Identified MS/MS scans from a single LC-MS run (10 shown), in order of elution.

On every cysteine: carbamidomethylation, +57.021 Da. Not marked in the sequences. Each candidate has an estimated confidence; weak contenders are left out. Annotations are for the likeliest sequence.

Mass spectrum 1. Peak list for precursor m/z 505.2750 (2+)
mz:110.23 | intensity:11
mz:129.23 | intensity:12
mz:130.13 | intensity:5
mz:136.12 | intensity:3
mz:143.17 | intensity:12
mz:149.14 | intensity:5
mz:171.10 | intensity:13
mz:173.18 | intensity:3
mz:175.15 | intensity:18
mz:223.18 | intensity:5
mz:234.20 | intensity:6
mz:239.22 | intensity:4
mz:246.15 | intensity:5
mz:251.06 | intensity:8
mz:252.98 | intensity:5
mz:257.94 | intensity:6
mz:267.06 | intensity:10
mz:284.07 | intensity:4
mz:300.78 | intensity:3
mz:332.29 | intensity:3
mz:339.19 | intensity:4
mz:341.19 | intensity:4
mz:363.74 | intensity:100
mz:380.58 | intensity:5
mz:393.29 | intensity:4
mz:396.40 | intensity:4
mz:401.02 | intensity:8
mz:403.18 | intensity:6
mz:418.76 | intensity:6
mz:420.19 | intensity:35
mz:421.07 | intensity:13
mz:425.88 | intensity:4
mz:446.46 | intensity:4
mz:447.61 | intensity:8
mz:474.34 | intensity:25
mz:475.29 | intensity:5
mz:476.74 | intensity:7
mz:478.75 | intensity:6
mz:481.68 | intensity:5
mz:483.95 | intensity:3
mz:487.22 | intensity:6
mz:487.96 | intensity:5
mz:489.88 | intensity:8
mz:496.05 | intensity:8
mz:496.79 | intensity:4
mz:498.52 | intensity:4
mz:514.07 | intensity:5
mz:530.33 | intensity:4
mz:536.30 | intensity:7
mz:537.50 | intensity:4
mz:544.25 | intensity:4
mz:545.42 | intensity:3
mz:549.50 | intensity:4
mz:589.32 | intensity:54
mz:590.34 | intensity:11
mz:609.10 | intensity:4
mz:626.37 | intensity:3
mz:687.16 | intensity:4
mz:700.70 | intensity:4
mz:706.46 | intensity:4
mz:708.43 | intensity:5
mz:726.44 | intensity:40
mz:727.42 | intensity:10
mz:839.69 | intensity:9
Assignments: y(1) (175.15) | y(4) (474.34) | y(5) (589.32) | y(6) (726.44) | y(6)++ (363.74) | y(7)++ (420.19) | b(2) (171.10) | b(5) (536.30) | b(7) (706.46) | y(6)-H2O (708.43) | a(2) (143.17) | a(4) (393.29) | imm(H) (110.23) | y(4) M+1 (475.29) | y(5) M+1 (590.34) | y(6) M+1 (727.42)
Proposed peptide: GLLHDAVER
How sure: very strong, 99%
Elemental formula: C43H72N14O14
Calculated monoisotopic mass: 1008.5352 Da
Matched intensity: 58%
Bond coverage: 6 of 8
Protein match: Tellurite resistance TerB family protein (BK022_18225, A0A1S1P2N6)
Observed mass: 1008.535 Da

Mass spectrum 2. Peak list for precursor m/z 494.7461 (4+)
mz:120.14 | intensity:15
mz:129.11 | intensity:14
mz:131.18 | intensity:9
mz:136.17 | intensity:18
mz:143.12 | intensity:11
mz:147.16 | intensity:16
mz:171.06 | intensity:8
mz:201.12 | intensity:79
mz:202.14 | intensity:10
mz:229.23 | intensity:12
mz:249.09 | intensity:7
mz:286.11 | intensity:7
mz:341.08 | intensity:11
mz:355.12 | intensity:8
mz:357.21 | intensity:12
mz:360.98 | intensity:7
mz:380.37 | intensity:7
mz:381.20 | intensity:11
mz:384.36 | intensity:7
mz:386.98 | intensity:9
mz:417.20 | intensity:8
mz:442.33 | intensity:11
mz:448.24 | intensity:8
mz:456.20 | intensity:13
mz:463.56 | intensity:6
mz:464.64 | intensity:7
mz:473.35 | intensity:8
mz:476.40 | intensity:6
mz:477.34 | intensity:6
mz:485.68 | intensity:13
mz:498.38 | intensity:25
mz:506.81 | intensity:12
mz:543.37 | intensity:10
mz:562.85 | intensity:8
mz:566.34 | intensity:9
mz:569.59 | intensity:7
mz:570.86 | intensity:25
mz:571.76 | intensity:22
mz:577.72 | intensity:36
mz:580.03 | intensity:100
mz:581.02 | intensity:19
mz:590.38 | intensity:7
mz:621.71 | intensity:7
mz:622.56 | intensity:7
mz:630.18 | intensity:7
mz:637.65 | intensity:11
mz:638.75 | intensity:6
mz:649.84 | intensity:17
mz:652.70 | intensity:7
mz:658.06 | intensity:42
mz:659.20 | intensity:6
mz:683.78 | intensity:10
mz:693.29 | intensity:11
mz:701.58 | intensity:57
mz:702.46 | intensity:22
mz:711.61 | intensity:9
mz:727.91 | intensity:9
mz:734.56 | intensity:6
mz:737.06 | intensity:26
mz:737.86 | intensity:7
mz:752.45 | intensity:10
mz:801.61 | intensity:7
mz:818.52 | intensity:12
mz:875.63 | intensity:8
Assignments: y(1) (147.16) | y(3) (341.08) | y(4) (456.20) | y(7) (752.45) | y(9)++ (498.38) | y(10)++ (580.03) | y(12)++ (658.06) | y(13)++ (701.58) | y(14)++ (737.06) | b(2) (229.23) | b(3) (357.21) | y(1)-H2O (129.11) | y(5)-H2O (566.34) | a(2) (201.12) | b(8) or b(15)++ (818.52) | imm(F) (120.14) | imm(Y) (136.17)
Proposed peptide: DIQFASGVYSRPAQDGHK
How sure: very strong, 99%
Elemental formula: C86H130N26O28
Calculated monoisotopic mass: 1974.9548 Da
Matched intensity: 49%
Bond coverage: 11 of 17
Observed mass: 1974.955 Da

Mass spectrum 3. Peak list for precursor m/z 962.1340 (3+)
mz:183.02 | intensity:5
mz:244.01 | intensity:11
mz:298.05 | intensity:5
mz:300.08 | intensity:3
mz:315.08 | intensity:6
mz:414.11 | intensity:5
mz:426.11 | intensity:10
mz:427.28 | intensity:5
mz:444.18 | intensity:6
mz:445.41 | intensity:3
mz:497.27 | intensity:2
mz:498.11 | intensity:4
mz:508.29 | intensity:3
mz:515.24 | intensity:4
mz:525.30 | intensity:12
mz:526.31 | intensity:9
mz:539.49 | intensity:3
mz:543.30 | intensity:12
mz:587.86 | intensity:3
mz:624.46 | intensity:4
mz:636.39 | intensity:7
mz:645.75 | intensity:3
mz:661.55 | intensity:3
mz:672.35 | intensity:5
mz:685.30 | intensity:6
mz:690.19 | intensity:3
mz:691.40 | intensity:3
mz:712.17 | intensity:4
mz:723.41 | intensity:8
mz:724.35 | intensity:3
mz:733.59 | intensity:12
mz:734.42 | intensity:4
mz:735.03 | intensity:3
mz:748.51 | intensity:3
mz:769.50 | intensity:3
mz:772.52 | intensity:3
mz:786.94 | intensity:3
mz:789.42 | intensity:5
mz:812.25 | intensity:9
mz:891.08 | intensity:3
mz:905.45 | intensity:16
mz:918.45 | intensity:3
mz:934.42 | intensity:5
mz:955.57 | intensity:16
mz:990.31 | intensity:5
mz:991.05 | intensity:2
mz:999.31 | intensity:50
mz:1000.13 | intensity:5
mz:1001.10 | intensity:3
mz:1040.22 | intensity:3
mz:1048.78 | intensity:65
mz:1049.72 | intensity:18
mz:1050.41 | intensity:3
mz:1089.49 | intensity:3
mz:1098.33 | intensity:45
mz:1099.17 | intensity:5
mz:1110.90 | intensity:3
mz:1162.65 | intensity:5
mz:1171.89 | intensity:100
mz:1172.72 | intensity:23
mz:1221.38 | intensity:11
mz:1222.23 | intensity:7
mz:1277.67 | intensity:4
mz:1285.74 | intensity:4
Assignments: y(6) (624.46) | y(7) (723.41) | y(16)++ (812.25) | y(19)++ (955.57) | y(20)++ (999.31) | y(21)++ (1048.78) | y(22)++ (1098.33) | y(23)++ (1171.89) | y(24)++ (1221.38) | b(4) (444.18) | b(5) (543.30) | b(6) (690.19) | b(7) (789.42) | b(2)-H2O (183.02) | b(3)-H2O (298.05) | b(4)-H2O (426.11) | b(5)-H2O (525.30) | b(6)-H2O (672.35) | y(7) M+1 (724.35)
Proposed peptide: EADQVFVVSTGEGARNEGAEDVAGHLAR
How sure: strong, 90%
Elemental formula: C120H190N38O45
Calculated monoisotopic mass: 2883.3747 Da
Matched intensity: 61%
Bond coverage: 9 of 27
Observed mass: 2883.380 Da

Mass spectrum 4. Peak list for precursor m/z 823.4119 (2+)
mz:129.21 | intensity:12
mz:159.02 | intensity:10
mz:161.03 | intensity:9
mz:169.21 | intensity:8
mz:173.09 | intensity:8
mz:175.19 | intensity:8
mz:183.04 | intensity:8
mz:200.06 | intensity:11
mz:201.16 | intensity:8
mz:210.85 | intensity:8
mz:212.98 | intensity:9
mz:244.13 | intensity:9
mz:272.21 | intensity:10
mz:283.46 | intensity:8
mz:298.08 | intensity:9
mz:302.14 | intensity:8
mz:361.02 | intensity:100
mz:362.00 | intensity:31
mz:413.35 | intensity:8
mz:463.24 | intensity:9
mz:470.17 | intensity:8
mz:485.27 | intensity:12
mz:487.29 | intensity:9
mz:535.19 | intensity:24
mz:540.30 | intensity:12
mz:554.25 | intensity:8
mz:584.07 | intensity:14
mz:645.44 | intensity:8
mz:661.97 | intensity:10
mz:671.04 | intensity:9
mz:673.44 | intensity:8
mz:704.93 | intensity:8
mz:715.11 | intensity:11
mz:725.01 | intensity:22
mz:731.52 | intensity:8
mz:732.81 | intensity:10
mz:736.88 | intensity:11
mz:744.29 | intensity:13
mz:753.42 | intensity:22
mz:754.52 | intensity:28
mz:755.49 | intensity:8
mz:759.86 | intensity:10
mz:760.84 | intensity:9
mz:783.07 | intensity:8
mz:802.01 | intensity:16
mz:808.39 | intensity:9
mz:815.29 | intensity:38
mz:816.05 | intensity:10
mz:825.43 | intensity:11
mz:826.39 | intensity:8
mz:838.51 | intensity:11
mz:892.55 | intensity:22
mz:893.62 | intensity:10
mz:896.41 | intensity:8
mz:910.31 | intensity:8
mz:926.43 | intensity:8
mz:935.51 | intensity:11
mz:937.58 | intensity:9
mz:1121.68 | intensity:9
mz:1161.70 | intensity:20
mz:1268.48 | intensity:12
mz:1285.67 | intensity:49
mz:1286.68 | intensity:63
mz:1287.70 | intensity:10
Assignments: y(1) (175.19) | y(2) (361.02) | y(7) (892.55) | y(10) (1161.70) | b(4) (485.27) | b(7) (754.52) | b(8) (825.43) | b(8)++ (413.35) | b(12) (1285.67) | y(5)-NH3 (673.44) | b(8)-NH3 (808.39) | a(5) (554.25) | precursor-NH3++ (815.29) | imm(W) (159.02) | y(2) M+1 (362.00) | b(7) M+1 (755.49) | y(7) M+1 (893.62)
Proposed peptide: NTLRPGDAMLTDWR
How sure: strong, 90%
Elemental formula: C70H112N22O22S
Calculated monoisotopic mass: 1644.8042 Da
Matched intensity: 42%
Bond coverage: 5 of 13
Observed mass: 1644.809 Da

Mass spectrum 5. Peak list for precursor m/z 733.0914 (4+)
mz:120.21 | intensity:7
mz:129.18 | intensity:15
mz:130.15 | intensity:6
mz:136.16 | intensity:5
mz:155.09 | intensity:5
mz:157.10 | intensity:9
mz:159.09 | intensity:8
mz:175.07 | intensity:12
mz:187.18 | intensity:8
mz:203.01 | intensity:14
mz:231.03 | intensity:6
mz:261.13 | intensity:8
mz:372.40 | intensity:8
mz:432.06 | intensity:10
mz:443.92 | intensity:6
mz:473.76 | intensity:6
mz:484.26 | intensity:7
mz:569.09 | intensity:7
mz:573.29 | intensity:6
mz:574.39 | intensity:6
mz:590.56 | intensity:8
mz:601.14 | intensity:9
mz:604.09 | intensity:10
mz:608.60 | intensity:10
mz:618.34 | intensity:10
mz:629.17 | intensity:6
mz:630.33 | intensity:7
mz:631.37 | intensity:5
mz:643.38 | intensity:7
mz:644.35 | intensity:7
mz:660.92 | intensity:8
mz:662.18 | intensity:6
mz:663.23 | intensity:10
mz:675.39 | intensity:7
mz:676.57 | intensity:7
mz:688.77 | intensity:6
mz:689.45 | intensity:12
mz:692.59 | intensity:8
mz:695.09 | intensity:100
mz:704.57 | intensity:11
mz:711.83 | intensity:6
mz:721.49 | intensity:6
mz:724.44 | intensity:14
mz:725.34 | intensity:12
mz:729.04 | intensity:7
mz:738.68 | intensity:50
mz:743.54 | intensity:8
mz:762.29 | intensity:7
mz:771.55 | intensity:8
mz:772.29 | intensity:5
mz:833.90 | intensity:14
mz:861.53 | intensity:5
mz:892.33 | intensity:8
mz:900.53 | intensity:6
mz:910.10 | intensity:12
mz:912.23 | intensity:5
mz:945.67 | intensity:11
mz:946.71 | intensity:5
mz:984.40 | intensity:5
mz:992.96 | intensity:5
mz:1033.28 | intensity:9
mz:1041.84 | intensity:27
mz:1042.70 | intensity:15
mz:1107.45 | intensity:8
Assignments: y(2) (261.13) | y(6) (743.54) | y(6)++ (372.40) | y(8) (945.67) | y(10)++ (604.09) | y(15)++ (900.53) | y(18)++ (1041.84) | y(18)+++ (695.09) | y(19)++ (1107.45) | y(19)+++ (738.68) | y(21)+++ (833.90) | y(23)+++ (910.10) | b(2) (203.01) | b(4) (432.06) | b(5) (618.34) | y(1)-H2O (129.18) | a(2) (175.07) | b(12)++ or y(12)++ (704.57) | imm(F) (120.21) | imm(Y) (136.16) | imm(W) (159.09) | y(8) M+1 (946.71)
Proposed peptide: SDDNWVMPGKNYDSNNFSDLKQINK
How sure: very strong, 99%
Elemental formula: C126H189N35O44S
Calculated monoisotopic mass: 2928.3348 Da
Matched intensity: 54%
Bond coverage: 10 of 24
Observed mass: 2928.336 Da

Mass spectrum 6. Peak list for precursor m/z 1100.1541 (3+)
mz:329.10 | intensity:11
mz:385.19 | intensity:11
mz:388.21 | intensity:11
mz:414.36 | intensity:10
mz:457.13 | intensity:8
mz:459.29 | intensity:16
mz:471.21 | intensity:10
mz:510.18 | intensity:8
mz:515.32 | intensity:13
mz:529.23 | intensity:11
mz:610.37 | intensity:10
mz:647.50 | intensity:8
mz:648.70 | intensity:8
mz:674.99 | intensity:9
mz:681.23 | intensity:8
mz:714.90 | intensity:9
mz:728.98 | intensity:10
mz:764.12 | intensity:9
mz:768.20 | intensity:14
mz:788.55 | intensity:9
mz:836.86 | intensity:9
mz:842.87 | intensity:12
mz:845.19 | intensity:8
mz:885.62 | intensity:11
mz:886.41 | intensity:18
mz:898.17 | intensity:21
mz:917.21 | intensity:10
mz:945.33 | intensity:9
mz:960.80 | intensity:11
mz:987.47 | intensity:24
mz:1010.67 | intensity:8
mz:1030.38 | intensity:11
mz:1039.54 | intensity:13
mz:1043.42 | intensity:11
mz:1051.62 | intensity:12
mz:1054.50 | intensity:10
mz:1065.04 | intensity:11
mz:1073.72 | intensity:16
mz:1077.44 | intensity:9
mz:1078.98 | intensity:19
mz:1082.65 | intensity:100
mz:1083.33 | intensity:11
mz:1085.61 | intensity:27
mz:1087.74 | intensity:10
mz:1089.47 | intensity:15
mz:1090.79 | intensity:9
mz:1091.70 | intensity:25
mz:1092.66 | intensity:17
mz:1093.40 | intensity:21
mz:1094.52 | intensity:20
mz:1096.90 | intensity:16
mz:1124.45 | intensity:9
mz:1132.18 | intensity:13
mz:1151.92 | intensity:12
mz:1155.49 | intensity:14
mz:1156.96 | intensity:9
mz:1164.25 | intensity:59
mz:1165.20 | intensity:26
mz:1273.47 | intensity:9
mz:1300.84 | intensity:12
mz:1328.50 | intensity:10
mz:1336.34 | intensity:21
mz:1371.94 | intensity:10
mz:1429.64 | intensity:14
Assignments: y(5) (515.32) | y(11) (1328.50) | y(17)++ (1030.38) | y(20)++ (1164.25) | y(23)++ (1300.84) | y(24)++ (1336.34) | b(6)-H2O (610.37) | b(21)-H2O++ (1091.70)
Proposed peptide: IGEAAWASADPGLHFNTTMNDWHTCPEGGR
How sure: strong, 90%
Elemental formula: C142H204N42O46S2
Calculated monoisotopic mass: 3297.4356 Da
Matched intensity: 17%
Bond coverage: 6 of 29
Observed mass: 3297.440 Da

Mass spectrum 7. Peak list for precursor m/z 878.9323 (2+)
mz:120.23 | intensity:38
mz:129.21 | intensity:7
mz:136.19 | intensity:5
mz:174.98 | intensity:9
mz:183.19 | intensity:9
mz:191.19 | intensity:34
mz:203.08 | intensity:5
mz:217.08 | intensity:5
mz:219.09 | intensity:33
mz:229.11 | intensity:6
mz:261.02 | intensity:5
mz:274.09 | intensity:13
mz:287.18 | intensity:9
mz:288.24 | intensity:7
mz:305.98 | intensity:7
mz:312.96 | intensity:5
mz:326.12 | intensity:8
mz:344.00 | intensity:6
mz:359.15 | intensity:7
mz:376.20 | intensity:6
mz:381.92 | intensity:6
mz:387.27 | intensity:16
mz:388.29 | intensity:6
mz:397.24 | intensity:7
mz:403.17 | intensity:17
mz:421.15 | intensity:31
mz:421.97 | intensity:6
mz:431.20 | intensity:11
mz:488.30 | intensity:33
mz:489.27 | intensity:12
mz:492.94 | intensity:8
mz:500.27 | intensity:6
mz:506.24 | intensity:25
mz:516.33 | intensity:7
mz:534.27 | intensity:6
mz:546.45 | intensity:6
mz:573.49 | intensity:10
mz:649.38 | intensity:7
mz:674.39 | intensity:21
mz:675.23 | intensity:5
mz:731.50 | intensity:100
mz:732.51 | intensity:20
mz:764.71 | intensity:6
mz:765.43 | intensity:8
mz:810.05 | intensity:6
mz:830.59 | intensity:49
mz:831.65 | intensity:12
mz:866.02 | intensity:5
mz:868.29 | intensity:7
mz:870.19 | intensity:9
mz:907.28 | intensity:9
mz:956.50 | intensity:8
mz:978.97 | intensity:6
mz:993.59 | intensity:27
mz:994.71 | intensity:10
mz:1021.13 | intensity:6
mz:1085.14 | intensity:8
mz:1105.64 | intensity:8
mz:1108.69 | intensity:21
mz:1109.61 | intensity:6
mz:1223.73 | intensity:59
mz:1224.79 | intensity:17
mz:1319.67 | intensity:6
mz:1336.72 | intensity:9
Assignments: y(1) (174.98) | y(2) (274.09) | y(3) (387.27) | y(4) (488.30) | y(5) (674.39) | y(6) (731.50) | y(7) (830.59) | y(8) (993.59) | y(9) (1108.69) | y(10) (1223.73) | y(11) (1336.72) | b(2) (219.09) | b(4) (421.15) | b(5) (534.27) | b(6) (649.38) | y(11)-NH3 (1319.67) | b(4)-H2O (403.17) | b(5)-H2O (516.33) | a(2) (191.19) | a(5) (506.24) | precursor-H2O++ (870.19) | imm(Y) (136.19) | b(4) M+1 (421.97) | y(4) M+1 (489.27) | y(5) M+1 (675.23) | y(6) M+1 (732.51) | y(7) M+1 (831.65) | y(8) M+1 (994.71) | y(9) M+1 (1109.61) | y(10) M+1 (1224.79)
Proposed peptide: FASDIDDYVGWTLVR
How sure: very strong, 99%
Elemental formula: C81H117N19O25
Calculated monoisotopic mass: 1755.8468 Da
Matched intensity: 70%
Bond coverage: 12 of 14
Protein match: tRNA (guanine-N(7)-)-methyltransferase (trmB, A0A2N9ANV7)
Observed mass: 1755.850 Da

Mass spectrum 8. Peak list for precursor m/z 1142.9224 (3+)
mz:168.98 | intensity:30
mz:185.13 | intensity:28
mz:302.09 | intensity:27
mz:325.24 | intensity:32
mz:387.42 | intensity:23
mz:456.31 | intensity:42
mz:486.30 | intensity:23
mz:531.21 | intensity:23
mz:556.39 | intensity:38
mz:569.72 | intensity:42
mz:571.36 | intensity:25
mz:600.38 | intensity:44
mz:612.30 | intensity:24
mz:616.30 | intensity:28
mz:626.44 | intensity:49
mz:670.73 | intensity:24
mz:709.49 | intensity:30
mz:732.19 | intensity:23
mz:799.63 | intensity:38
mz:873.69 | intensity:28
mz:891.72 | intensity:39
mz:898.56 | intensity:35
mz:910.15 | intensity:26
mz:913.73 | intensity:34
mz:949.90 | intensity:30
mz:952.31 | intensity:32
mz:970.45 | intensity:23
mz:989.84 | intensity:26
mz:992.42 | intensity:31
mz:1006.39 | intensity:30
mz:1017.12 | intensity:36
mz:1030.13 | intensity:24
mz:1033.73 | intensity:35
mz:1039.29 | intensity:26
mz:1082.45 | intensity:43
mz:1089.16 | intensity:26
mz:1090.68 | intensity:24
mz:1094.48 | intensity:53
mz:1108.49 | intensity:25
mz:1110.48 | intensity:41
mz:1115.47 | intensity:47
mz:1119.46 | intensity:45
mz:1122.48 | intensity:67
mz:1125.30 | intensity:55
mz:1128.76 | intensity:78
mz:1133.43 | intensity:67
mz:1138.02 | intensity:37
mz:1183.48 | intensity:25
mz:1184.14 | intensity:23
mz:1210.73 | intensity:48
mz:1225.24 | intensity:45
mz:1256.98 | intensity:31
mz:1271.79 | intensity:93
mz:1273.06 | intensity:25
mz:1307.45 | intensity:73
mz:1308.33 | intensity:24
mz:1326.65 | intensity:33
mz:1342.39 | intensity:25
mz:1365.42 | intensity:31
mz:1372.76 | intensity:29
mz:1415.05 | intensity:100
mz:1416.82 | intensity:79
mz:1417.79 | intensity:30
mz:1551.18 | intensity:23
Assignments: y(5) (531.21) | y(11) (1133.43) | y(14) (1416.82) | y(21)++ (1128.76) | y(24)++ (1271.79) | y(26)+++ (910.15) | y(27)++ (1415.05) | y(31)+++ (1119.46) | b(2) (185.13) | b(4) (486.30) | b(15)++ (799.63) | b(18)++ (1006.39) | b(22)++ (1183.48) | b(24)++ (1307.45) | b(31)+++ (1094.48) | a(5) (571.36) | y(14) M+1 (1417.79)
Proposed peptide: AIWDITGKGNDVDIVFEHPGEATFPVSTLVAK
How sure: strong, 90%
Elemental formula: C157H240N38O48
Calculated monoisotopic mass: 3425.7507 Da
Matched intensity: 35%
Bond coverage: 14 of 31
Protein match: Alcohol dehydrogenase (adhA, Q49134)
Observed mass: 3425.745 Da

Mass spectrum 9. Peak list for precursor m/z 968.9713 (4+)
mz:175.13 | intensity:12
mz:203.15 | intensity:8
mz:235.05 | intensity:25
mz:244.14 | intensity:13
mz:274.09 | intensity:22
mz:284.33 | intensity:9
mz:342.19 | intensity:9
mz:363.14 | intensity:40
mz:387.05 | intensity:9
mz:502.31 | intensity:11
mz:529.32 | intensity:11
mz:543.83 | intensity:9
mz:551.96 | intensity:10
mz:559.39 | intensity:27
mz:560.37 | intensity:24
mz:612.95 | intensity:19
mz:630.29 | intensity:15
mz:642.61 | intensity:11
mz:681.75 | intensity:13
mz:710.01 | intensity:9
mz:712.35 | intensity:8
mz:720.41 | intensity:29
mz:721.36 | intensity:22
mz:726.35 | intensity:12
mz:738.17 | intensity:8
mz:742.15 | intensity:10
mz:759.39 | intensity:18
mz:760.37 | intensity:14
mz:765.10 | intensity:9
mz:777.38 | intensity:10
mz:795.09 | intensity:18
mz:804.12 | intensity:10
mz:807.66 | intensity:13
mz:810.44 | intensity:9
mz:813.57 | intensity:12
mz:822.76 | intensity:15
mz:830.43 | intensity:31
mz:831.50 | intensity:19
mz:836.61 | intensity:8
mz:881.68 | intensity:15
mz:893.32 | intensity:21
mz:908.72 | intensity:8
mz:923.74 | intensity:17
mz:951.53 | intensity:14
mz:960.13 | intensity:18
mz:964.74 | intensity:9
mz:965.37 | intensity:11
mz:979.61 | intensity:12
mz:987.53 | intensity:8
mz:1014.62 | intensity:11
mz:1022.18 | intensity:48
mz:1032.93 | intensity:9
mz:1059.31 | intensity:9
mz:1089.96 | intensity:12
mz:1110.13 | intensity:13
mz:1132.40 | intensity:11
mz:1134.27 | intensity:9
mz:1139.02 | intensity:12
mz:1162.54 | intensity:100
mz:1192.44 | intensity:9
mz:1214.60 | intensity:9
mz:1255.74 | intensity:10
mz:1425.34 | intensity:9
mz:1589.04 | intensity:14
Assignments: y(1) (175.13) | y(2) (274.09) | y(4) (502.31) | y(5) (559.39) | y(6) (630.29) | y(7) (759.39) | y(8) (830.43) | y(10) (1014.62) | y(19)++ (987.53) | b(9) (979.61) | b(13)++ (720.41) | b(23)-H2O++ (1255.74) | a(9) (951.53) | precursor-H2O++++ (964.74) | y(8) M+1 (831.50)
Proposed peptide: NQDIAPLRAEMEAIYSPSELEGLSDEALAEAGNNVR
How sure: strong, 90%
Elemental formula: C163H262N46O61S
Calculated monoisotopic mass: 3871.8534 Da
Matched intensity: 25%
Bond coverage: 11 of 35
Protein match: DNA-directed RNA polymerase subunit beta (rpoB, A9W8N8)
Observed mass: 3871.856 Da

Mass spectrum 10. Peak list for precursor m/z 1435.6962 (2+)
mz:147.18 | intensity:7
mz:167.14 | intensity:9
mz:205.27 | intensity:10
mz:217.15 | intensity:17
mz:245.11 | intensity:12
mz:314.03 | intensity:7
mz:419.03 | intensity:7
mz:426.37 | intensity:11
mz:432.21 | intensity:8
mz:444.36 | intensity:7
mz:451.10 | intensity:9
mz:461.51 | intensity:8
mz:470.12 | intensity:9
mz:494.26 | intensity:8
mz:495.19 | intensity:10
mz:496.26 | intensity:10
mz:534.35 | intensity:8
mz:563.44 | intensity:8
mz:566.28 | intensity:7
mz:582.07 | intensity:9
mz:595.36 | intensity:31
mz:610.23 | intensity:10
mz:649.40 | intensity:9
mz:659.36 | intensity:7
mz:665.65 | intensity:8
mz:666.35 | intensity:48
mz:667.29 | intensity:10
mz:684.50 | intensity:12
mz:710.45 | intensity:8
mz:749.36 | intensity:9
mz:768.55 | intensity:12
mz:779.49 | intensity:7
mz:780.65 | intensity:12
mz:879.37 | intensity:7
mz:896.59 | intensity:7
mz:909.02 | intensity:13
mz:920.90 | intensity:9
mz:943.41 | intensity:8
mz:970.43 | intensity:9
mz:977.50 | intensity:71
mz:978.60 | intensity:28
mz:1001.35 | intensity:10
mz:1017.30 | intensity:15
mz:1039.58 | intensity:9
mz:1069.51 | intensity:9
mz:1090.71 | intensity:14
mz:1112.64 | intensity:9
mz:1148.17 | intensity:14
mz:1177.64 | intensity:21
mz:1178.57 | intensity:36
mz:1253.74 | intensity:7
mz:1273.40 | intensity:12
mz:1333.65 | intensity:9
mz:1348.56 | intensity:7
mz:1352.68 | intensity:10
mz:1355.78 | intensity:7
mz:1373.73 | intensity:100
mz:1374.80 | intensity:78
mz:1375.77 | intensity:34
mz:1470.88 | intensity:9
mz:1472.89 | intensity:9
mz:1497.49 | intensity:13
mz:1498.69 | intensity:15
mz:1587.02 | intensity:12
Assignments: y(1) (147.18) | y(4) (494.26) | y(5) (595.36) | y(6) (666.35) | y(7) (779.49) | y(9) (977.50) | y(10) (1090.71) | y(11) (1177.64) | y(13) (1373.73) | y(14) (1472.89) | y(6)-NH3 (649.40) | y(13)-H2O (1355.78) | b(7)-H2O (749.36) | a(5) (432.21) | y(6) M+1 (667.29) | y(9) M+1 (978.60) | y(13) M+1 (1374.80)
Proposed peptide: GAPFSFCVSDGCLVPVSLPTLATDTMK
How sure: strong, 90%
Elemental formula: C126H200N30O40S3
Calculated monoisotopic mass: 2869.3700 Da
Matched intensity: 48%
Bond coverage: 10 of 26
Protein match: Invasion associated locus B family protein (KEC54_16965, A0AAX3WC45)
Observed mass: 2869.378 Da

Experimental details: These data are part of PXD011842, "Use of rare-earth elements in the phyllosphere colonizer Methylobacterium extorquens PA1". The material is from Methylorubrum extorquens PA1. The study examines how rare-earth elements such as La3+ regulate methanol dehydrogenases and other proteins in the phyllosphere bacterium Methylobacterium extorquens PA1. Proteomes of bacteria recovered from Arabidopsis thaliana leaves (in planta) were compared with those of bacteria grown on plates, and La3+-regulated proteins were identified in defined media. Recorded for this sample: strain: PA1; material: bacterial cells. Proteins were proteolysed with trypsin. Fragment spectra were generated by HCD and measured on Orbitrap Fusion. Fragment tolerance: 0.5 m/z.